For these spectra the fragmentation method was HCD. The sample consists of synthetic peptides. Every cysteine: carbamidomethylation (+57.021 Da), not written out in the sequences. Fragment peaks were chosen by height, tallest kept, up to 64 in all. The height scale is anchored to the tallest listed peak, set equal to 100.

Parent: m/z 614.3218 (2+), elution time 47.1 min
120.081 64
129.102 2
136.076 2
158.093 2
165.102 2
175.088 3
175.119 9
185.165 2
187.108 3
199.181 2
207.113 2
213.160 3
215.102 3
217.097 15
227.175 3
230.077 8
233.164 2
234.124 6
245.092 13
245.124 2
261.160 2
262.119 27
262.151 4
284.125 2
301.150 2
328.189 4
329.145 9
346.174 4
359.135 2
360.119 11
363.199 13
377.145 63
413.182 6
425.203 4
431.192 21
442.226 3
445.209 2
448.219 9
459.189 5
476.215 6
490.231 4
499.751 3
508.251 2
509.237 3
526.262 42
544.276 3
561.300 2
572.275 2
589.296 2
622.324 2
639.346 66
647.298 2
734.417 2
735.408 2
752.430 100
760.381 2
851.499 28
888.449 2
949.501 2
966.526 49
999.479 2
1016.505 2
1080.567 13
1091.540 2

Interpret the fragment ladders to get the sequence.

The precursor at m/z 614.3218, charge 2+, has a neutral mass of 1226.629 Da.

y series | from C-terminus | start H2O + H+ (19.018):
y1 175.119: +156.101 = R
y2 262.151: +87.032 = S
y3 363.199: +101.048 = T
y4 526.262: +163.063 = Y
y5 639.346: +113.084 = L/I
y6 752.430: +113.084 = L/I
y7 851.499: +99.069 = V
y8 966.526: +115.027 = D
y9 1080.567: +114.041 = N
Final y -> MH+: 147.07 = F

b series, read from the N-terminus, beginning at a proton (1.007):
b2 262.119: +261.112 = a gap consistent with F + N
b3 377.145: +115.026 = D
b4 476.215: +99.070 = V
b5 589.296: +113.081 = L/I

FNDVLLYTSR, calculated mass 1226.630 Da, is the peptide that was matched. The steps do not tell L from I, so the letters chosen there are not shown by the ladders.

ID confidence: 99%
Annotated peaks:
120.081 → imm F
136.076 → imm Y
158.093 → y1-NH3
175.119 → y1
185.165 → internal VL-CO
187.108 → internal DV-CO
199.181 → internal LL-CO
213.160 → internal VL
215.102 → internal DV
227.175 → internal LL
230.077 → internal ND
234.124 → a2
245.092 → b2-NH3
245.124 → y2-NH3
262.119 → b2
262.151 → y2
328.189 → internal DVL
329.145 → internal NDV
346.174 → y3-NH3
359.135 → b3-H2O
360.119 → b3-NH3
363.199 → y3
377.145 → b3
442.226 → internal NDVL
448.219 → a4
459.189 → b4-NH3
476.215 → b4
508.251 → y4-H2O
509.237 → y4-NH3
526.262 → y4
561.300 → a5
572.275 → b5-NH3
589.296 → b5
622.324 → y5-NH3
639.346 → y5
734.417 → y6-H2O
735.408 → y6-NH3
752.430 → y6
851.499 → y7
949.501 → y8-NH3
966.526 → y8
1080.567 → y9